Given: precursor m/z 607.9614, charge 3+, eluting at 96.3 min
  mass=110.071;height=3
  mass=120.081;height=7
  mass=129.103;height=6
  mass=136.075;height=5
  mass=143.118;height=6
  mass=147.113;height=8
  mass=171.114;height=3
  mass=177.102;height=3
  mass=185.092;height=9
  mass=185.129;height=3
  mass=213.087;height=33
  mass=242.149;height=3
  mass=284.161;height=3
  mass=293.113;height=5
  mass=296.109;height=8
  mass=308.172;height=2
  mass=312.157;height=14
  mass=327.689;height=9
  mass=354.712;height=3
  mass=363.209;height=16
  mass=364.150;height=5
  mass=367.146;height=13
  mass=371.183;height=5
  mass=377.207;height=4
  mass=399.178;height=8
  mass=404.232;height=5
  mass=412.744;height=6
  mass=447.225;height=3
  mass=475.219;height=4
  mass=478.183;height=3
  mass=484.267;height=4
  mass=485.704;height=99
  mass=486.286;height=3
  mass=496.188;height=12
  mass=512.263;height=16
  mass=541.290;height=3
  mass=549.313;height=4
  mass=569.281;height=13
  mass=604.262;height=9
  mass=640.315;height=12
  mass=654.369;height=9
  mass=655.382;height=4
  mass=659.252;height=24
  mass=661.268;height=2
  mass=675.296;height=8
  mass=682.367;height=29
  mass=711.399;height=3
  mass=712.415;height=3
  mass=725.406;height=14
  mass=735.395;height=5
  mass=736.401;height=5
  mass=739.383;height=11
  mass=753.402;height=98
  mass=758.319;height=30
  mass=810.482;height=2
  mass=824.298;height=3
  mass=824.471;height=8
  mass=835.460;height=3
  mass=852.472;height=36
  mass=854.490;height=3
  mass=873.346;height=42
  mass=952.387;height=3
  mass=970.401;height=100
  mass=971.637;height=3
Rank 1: GFGHIGIAVPDVYEAC(mmts)K
Match confidence: firm
Chemical formula: C82H124N20O23S2; Theoretical neutral mass: 1820.8590 Da; Protein match: Lactoylglutathione lyase (Glo1, Q6P7Q4); Species: Rattus norvegicus; Precursor neutral mass: 1820.862 Da; Stretches of unproven order: G1-H4
Labelled peaks:
- 147.113: y(1)
- 296.109: y(2)
- 367.146: y(3)
- 496.188: y(4)
- 659.252: y(5)
- 758.319: y(6)
- 873.346: y(7)
- 970.401: y(8)
- 485.704: y(8)++
- 399.178: b(4)
- 512.263: b(5)
- 569.281: b(6)
- 682.367: b(7)
- 753.402: b(8)
- 377.207: b(8)++
- 852.472: b(9)
- 129.103: y(1)-H2O
- 478.183: y(4)-H2O
- 952.387: y(8)-H2O
- 735.395: b(8)-H2O
- 177.102: a(2)
- 371.183: a(4)
- 484.267: a(5)
- 541.290: a(6)
- 654.369: a(7)
- 725.406: a(8)
- 143.118: internal IG-CO
- 171.114: internal IG
- 185.092: internal PD-CO
- 185.129: internal IA
- 213.087: internal PD
- 242.149: internal GIA
- 293.113: internal YE
- 308.172: internal GHI
- 312.157: internal VPD
- 364.150: internal YEA
- 475.219: internal PDVY
- 604.262: internal PDVYE
- 675.296: internal PDVYEA
- 110.071: immonium H
- 120.081: immonium F
- 136.075: immonium Y

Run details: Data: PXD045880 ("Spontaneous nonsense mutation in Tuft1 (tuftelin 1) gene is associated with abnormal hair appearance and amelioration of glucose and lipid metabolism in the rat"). Sample: Rattus norvegicus. The sample: strain: BXH6 recombinant inbred; material: liver; genotype: Tuft1 nonsense mutant. Digestion was done with trypsin. Mass spectrometer Orbitrap Exploris 480, fragmentation HCD.